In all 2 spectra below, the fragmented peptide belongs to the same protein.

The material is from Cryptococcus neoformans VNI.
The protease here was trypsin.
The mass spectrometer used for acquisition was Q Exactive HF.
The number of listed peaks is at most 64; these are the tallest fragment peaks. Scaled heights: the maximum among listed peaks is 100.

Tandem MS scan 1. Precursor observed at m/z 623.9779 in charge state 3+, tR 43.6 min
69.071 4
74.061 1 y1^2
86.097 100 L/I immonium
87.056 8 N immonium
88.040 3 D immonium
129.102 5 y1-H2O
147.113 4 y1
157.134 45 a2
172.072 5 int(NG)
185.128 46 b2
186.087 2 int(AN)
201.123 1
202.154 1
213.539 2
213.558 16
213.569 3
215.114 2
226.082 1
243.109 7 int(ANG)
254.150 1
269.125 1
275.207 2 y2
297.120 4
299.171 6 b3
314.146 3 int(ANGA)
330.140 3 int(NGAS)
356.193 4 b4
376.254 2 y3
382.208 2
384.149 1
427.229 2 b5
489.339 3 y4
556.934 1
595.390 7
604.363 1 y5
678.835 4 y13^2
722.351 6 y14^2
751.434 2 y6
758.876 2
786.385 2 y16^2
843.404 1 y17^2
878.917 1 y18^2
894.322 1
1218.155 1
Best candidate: IANGASGSSGSTEFDLTKK
Match confidence: 99%

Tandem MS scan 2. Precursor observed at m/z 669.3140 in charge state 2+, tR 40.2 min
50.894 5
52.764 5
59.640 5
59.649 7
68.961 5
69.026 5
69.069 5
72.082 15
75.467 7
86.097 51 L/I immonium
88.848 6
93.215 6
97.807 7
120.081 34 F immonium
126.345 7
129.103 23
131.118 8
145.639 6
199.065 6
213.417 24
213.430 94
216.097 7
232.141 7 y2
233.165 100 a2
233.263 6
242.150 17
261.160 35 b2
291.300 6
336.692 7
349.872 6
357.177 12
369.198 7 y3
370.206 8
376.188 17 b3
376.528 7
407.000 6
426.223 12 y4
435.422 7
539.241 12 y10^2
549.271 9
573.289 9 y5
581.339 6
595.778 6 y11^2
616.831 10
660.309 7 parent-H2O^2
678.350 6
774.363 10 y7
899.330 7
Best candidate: FIDTSSNFGHGR
Match confidence: 99%

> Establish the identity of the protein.
Large subunit ribosomal protein L3 (CNAG_01884, J9VXE8).

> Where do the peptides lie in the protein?
IANGASGSSGSTEFDLTKK (286-304), FIDTSSNFGHGR (359-370).

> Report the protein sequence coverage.
Of the 390 residues in the protein, the peptides cover 31, or 8%.